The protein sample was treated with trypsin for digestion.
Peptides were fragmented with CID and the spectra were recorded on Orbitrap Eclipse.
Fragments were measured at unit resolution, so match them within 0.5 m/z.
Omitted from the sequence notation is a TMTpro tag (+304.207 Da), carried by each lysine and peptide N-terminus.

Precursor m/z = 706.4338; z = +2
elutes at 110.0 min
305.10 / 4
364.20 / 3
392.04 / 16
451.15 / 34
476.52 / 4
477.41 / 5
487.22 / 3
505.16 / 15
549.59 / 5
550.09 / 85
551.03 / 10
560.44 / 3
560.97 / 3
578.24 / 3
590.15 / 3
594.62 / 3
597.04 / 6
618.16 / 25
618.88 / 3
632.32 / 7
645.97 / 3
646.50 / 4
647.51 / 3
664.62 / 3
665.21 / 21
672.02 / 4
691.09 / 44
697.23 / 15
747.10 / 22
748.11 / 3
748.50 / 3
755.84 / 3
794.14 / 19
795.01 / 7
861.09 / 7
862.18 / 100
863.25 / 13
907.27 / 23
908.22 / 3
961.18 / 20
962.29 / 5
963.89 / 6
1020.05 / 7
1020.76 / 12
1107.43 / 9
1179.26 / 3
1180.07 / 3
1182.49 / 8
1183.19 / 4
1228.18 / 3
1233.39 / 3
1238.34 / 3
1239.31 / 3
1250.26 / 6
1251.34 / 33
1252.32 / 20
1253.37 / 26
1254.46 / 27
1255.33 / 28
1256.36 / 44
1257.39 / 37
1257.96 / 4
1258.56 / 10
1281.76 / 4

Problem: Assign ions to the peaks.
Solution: a1 364.20, b1 392.04, y1 451.15, b2-H2O 487.22, b2 505.16, y2 550.09, y2 13C 551.03, a3 590.15, b3 618.16, y3 665.21, p-H2O++ 697.23, b4 747.10, b4 13C 748.11, y4 794.14, y4 13C 795.01, b5 862.18, b5 13C 863.25, y5 907.27, y5 13C 908.22, b6 961.18, b6 13C 962.29

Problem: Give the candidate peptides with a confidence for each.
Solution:
1) SIIEDVK [99%]

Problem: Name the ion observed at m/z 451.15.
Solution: It is y1 at m/z 451.15: the last residue (K), charge 1+.